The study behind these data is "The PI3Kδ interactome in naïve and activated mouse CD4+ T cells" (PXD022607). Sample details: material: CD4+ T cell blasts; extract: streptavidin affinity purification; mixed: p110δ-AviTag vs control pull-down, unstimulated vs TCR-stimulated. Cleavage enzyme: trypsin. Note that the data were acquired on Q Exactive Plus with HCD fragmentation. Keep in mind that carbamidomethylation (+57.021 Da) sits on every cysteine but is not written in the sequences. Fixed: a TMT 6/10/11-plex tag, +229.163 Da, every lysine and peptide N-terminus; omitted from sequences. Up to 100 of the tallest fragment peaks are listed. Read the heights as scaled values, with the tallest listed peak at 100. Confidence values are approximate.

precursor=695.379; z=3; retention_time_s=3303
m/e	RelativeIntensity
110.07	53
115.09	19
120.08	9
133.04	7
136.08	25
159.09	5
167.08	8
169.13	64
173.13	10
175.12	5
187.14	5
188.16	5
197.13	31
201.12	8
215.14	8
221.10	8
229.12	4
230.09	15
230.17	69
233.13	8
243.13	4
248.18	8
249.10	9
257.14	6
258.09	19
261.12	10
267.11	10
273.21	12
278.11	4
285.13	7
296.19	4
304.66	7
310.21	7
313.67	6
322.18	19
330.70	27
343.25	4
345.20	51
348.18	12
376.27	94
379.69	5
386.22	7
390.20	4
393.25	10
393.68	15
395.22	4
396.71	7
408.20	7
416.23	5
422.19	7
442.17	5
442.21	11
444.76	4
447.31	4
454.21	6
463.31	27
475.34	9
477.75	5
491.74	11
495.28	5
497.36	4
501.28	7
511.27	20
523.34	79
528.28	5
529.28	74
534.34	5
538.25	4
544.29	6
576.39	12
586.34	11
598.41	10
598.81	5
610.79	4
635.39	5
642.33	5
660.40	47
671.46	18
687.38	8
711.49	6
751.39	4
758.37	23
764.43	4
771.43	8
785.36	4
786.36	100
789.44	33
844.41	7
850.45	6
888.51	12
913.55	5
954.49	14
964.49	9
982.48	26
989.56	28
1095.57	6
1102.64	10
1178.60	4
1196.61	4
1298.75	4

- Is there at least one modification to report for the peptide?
  Nope.

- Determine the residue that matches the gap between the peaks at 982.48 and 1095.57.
  Here the gap is 113.09, a match for leucine or isoleucine (L/I) with its residue mass of 113.08.

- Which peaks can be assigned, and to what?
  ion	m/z
y1 +K	376.27
y2 +F	523.34
y3 +H	660.40
y3(2+)	330.70
y4 +E	789.44
y4(2+)	395.22
y5 +V	888.51
y5(2+)	444.76
y6 +T	989.56
y6(2+)	495.28
y7 +I	1102.64
y9 +PV	1298.75
b1 +D	345.20
b3 +PS	529.28
b5 +PC	786.36
b7 +PV	982.48
b8 +I	1095.57
b9 +T	1196.61
y4-H2O	771.43
y4-H2O(2+)	386.22
b3-H2O	511.27
b9-H2O	1178.60
a3	501.28
a5	758.37
a7	954.49
int PV-CO	169.13
int TV-CO	173.13
int IT-CO	187.14
int PV	197.13
int TV	201.12
int IT	215.14
int VE	229.12
int PC-CO	230.09
int EH-H2O	249.10
int HF-CO	257.14
int PC	258.09
int EH	267.11
int HF	285.13
int PVI	310.21
int PSPC	442.17
int PCPV	454.21
immonium H	110.07
immonium F	120.08
immonium C(cam)	133.04
cleaved tag	230.17

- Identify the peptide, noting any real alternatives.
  {"DPSPCPVITVEHFK": "high, 99%"}

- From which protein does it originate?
  AP2 associated kinase 1 (Aak1, A0A571BEI2), residues 141 to 154.

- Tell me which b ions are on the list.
  b1, b3, b5, b7, b8 and b9.

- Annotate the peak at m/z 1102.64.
  The identity of the m/z 1102.64 peak is y7: the last 7 residues (ITVEHFK), charge 1+.